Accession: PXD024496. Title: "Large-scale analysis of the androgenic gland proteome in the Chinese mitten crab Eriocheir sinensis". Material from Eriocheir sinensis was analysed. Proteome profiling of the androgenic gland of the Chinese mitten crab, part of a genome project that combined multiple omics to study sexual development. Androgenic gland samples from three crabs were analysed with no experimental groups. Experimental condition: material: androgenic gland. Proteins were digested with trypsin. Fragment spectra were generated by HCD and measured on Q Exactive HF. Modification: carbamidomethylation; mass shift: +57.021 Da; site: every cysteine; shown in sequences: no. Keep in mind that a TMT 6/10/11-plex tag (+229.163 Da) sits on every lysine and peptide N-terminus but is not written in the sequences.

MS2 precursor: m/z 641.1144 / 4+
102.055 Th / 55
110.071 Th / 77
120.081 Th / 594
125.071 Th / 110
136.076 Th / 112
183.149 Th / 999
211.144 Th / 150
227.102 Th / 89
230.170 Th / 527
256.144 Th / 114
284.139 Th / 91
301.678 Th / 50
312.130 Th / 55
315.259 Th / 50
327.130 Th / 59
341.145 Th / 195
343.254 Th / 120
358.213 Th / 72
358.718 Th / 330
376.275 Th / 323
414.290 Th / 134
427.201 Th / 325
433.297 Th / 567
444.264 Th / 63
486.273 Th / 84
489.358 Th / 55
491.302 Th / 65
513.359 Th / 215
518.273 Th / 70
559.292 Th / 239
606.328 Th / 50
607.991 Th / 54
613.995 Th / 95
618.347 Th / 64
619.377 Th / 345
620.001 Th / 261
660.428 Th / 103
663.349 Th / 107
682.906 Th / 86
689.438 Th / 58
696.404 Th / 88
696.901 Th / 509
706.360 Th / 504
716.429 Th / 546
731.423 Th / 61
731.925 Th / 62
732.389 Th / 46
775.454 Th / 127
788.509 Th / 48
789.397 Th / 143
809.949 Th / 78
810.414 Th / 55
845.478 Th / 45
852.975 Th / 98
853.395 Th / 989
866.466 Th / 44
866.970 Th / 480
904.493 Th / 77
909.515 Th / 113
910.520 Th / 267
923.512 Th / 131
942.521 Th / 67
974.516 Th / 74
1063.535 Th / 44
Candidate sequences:
1. IAVFN(+0.98)EMKPENIPWGK [confident]
Mods: deamidation on N5
Formula: C111[13C]12H192N23[15N]3O30S
Precursor mass error: -1.8 ppm
Share of listed intensity explained: 59%
Bonds covered: 13 of 15
Source protein: Glyceraldehyde-3-phosphate dehydrogenase (D7RF64)
Marked peaks:
* 102.055 = immonium E
* 120.081 = immonium F
* 183.149 = int IP-CO
* 211.144 = int IP
* 227.102 = int PE
* 230.170 = tag ion
* 256.144 = int PW-CO
* 284.139 = int PW
* 301.678 = y3-NH3²⁺
* 315.259 = a1
* 341.145 = int PEN
* 343.254 = b1
* 358.718 = y4²⁺
* 376.275 = y1
* 414.290 = b2
* 433.297 = y2
* 513.359 = b3
* 618.347 = int EMK
* 619.377 = y3
* 660.428 = b4
* 696.901 = b8²⁺
* 716.429 = y4
* 775.454 = b5
* 809.949 = b10²⁺
* 866.970 = b11²⁺
* 904.493 = b6
* 923.512 = b12²⁺